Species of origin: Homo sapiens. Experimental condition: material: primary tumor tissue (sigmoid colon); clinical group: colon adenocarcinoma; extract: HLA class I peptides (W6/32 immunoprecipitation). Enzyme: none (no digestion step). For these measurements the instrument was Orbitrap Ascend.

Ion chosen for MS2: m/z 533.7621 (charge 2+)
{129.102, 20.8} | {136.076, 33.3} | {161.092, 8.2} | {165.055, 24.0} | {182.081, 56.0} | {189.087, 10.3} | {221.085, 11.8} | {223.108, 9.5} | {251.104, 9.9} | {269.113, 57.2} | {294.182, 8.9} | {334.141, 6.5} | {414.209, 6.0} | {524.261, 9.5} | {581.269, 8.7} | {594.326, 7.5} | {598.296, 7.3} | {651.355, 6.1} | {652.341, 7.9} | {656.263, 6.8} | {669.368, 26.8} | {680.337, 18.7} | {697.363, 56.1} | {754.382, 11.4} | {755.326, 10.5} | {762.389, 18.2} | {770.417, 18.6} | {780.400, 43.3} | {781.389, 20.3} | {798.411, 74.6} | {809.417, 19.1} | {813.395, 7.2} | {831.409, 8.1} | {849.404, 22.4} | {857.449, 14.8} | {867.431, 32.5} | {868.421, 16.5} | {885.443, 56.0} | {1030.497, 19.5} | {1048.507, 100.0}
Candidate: QERPSVTSY, almost certain
Chemical formula: C45H71N13O17
Precursor mass error: +0.5 ppm
Observed mass: 1065.510 Da
Order taken from the database: Q1-E2, P4-S5
Peak identities:
182.08 → y_1
269.11 → y_2
809.42 → y_7
414.21 → b_3
598.30 → b_5
697.36 → b_6
798.41 → b_7
885.44 → b_8
251.10 → y_2-18
581.27 → b_5-17
680.34 → b_6-17
780.40 → b_7-18
781.39 → b_7-17
867.43 → b_8-18
868.42 → b_8-17
669.37 → a_6
770.42 → a_7
857.45 → a_8
161.09 → int TS-28
189.09 → int TS
136.08 → Y immonium